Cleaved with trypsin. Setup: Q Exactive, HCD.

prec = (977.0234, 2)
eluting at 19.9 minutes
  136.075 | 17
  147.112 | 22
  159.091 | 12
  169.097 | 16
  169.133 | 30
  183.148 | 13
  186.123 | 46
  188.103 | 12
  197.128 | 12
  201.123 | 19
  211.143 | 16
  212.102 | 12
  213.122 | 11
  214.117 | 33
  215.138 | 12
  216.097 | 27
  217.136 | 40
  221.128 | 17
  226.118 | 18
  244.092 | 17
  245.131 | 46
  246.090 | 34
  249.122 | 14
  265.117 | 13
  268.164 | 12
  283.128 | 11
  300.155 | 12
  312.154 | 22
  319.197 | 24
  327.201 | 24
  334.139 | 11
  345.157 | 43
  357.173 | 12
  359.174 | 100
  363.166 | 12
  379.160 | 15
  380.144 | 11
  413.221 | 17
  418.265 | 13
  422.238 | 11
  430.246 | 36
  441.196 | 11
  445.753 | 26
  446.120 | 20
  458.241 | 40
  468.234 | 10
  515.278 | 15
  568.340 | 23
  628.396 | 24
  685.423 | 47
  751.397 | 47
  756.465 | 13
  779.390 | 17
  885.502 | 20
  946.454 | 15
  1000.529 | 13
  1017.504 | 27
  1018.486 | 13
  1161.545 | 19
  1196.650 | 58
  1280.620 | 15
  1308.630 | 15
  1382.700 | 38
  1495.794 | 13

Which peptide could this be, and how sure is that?
IMNVIGEPVDEAGPIVTAK
Assignment confidence: 99%

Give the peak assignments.
y1+	147.112
y3+	319.197
y4+	418.265
y6+	628.396
y7+	685.423
y8+	756.465
y9+	885.502
y10+	1000.529
y12+	1196.650
y14+	1382.700
y15+	1495.794
b2+	245.131
b3+	359.174
b4+	458.241
y2-NH3+	201.123
a2+	217.136
a4+	430.246
int AGP	226.118
int GPI	268.164
int IGE	300.155
int PVD	312.154
int NVI	327.201
int MNV	345.157
int EPVD	441.196